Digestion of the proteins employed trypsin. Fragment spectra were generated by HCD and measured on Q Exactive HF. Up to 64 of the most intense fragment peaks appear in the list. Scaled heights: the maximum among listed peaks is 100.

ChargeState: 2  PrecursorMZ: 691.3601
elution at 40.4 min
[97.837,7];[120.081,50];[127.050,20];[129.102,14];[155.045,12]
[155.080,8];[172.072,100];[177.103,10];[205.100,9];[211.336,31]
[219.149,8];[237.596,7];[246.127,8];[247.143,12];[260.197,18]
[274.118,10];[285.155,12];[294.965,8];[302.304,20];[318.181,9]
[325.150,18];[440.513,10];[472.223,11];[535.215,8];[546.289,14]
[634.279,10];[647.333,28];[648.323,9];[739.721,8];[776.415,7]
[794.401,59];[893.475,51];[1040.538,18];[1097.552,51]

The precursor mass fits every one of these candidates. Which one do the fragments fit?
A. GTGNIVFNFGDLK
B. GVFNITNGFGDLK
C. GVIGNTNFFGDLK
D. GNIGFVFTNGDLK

(D)

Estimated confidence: confident, 99%
Ions assigned:
ion	m/z
b2	172.07
y7	794.40
y8	893.48
y10	1097.55
immonium F	120.08
y6	647.33
y2	260.20
b4-NH3	325.15
y9	1040.54
y1-H2O	129.10
y5	546.29
b3	285.16
b2-NH3	155.05
internal FV	247.14
b5-NH3	472.22
internal IGF	318.18
internal FV-CO	219.15